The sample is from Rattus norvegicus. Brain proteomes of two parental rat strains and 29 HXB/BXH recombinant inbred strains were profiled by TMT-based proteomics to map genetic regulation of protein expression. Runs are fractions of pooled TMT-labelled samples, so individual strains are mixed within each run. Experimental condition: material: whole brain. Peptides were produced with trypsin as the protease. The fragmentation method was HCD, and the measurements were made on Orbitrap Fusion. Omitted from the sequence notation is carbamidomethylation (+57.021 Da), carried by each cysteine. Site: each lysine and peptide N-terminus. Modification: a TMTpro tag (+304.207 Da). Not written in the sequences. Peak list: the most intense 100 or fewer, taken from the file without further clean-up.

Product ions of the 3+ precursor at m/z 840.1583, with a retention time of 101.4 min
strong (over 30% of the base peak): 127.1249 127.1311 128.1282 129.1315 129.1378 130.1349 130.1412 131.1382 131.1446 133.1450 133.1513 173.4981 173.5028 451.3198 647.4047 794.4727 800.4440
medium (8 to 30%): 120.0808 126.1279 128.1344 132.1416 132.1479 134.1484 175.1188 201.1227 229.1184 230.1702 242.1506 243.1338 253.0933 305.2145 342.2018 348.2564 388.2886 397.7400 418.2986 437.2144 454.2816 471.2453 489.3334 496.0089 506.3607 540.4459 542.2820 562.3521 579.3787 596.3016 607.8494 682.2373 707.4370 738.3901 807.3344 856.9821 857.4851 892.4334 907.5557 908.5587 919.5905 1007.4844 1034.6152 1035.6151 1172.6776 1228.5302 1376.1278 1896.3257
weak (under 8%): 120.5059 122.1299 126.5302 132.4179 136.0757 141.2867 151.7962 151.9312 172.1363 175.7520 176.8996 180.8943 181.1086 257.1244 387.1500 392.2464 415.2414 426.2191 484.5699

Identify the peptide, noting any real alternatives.
- TLQFIQQLAHDLVQQK	secure

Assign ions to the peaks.
451.32 y1 +K
579.38 y2 +Q
707.44 y3 +Q
919.59 y5 +LV
1034.62 y6 +D
647.40 b3 +TLQ
794.47 b4 +F
907.56 b5 +I
1035.62 b6 +Q
800.44 b11(2+)
856.98 b12(2+) +L
562.35 y2-NH3
437.21 internal LAHD
120.08 immonium F
305.21 tag ion
126.13 tag reporter
127.12 tag reporter
127.13 tag reporter
128.13 tag reporter
128.13 tag reporter
129.13 tag reporter
129.14 tag reporter
130.13 tag reporter
130.14 tag reporter
131.14 tag reporter
131.14 tag reporter
132.14 tag reporter
132.15 tag reporter
133.15 tag reporter
133.15 tag reporter
134.15 tag reporter
857.49 b12(2+) 13C
908.56 b5 13C

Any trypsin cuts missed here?
The peptide contains none.

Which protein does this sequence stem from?
Zinc finger ZZ-type and EF-hand domain containing 1 (Zzef1, D3ZG78), residues 735 to 750 (other genes whose proteins hold it: 1).